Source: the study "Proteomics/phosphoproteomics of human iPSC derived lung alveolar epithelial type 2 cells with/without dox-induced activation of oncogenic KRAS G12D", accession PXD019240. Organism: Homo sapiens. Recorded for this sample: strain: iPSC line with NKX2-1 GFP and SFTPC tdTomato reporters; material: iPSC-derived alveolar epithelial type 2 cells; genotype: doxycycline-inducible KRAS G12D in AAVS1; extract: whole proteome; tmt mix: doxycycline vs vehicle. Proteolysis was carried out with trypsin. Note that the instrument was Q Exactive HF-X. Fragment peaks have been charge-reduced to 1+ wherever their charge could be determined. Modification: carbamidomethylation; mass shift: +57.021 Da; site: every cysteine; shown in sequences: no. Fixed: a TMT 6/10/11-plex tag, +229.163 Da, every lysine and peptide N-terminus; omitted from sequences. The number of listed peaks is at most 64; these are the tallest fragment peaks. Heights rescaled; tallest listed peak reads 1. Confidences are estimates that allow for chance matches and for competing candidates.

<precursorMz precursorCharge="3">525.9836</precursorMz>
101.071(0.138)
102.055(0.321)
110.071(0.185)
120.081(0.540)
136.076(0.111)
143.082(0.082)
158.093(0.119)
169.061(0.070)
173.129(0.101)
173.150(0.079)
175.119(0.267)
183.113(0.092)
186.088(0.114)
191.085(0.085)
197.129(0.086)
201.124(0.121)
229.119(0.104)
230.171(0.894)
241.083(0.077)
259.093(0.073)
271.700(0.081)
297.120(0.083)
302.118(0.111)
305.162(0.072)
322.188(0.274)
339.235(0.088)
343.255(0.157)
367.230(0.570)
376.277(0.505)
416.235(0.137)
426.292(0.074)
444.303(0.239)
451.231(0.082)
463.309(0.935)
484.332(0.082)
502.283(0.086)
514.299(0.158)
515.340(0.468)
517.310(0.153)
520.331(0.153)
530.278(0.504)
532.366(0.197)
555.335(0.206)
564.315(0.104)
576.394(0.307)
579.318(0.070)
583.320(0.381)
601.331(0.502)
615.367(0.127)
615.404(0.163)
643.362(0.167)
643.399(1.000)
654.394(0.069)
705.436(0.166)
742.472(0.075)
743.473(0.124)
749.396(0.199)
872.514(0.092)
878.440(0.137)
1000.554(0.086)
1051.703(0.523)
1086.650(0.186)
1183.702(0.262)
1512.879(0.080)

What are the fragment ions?
imm Q 101.07; imm E 102.06; whole tag 230.17; b1 343.26; y1 376.28; b2-H2O 426.29; b2 444.30; y2 463.31; b3 515.34; y3 576.39; a4 615.40; b4 643.40; y4 705.44; b5 742.47; b7 1000.55

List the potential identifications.
- LTAQVEELSK, 99%

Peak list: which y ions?
y1, y2, y3 and y4.

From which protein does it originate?
Isoform 2 of Nuclear mitotic apparatus protein 1 (NUMA1, Q14980-2), residues 1533 to 1542.